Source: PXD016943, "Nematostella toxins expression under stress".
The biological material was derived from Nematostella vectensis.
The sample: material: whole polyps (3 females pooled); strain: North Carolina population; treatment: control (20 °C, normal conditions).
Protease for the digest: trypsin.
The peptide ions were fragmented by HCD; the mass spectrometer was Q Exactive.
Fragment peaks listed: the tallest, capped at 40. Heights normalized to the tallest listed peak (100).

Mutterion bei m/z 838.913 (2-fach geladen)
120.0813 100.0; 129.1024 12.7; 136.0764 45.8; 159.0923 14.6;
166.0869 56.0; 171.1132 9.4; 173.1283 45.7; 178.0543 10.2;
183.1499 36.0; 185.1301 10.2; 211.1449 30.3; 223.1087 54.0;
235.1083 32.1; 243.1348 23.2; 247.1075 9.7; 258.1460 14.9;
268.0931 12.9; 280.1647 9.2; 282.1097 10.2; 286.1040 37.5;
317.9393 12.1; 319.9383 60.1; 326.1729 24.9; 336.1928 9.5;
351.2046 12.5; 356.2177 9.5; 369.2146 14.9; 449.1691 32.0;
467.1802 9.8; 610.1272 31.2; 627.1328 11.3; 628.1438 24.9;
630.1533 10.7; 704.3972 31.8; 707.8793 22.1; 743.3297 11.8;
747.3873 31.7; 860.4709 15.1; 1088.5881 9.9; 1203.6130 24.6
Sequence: DSTYLYTEPISAIGF
Conf.: fairly confident, 90%
Could also be: none in contention
Molecular formula: C78H113N15O26
Cleavages seen: 6 of 14
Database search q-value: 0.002
Residues the ladder does not order: D1-Y4, L5-Y6, T7-E8, P9-A12
Matched peaks: 166.0869 is y1+, 223.1087 is y2+, 336.1928 is y3+, 704.3972 is y7+, 467.1802 is b4+, 743.3297 is b6+, 286.1040 is b3-H2O+, 449.1691 is b4-H2O+, 369.2146 is internal PISA, 120.0813 is immonium F, 136.0764 is immonium Y